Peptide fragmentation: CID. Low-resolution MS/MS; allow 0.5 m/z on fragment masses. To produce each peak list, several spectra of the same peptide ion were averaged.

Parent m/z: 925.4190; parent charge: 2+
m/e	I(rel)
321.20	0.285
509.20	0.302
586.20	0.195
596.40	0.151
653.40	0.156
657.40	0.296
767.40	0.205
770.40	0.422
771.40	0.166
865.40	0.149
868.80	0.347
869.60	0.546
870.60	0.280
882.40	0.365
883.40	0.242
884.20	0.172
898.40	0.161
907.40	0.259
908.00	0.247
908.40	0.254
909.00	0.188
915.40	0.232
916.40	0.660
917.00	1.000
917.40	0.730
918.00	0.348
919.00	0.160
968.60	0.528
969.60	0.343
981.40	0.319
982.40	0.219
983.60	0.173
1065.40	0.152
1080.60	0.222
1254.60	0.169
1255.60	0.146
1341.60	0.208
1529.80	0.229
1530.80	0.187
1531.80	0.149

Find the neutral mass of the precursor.
Using (m/z − 1.00728) × 2, the mass is 1848.823 Da.

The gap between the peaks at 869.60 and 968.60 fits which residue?
The spacing of 99.00 matches valine (V), whose residue mass is 99.07.

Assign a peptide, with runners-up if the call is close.
(+42.01)-DDEIAALVVDNGSGMCKA
Estimated confidence: 0.99

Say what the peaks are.
y3: 321.20
y5: 509.20
y6: 596.40
y7: 653.40
y8: 767.40
y9: 882.40
y10: 981.40
y11: 1080.60
b5: 586.20
b6: 657.40
b7: 770.40
b8: 869.60
b9: 968.60
b12: 1254.60
b13: 1341.60
b15: 1529.80
y9-NH3: 865.40
b10-H2O: 1065.40
prec-H2O++: 916.40
prec-NH3++: 917.40
b7 isotope: 771.40
b8 isotope: 870.60
y9 isotope: 883.40
b9 isotope: 969.60
y10 isotope: 982.40
b12 isotope: 1255.60
b15 isotope: 1530.80

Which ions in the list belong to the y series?
y3, y5, y6, y7, y8, y9, y10 and y11.

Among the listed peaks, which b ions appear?
b5, b6, b7, b8, b9, b12, b13 and b15.

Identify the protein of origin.
Actin, cytoplasmic 2 (actbb, Q7ZVF9), residues 2 to 19.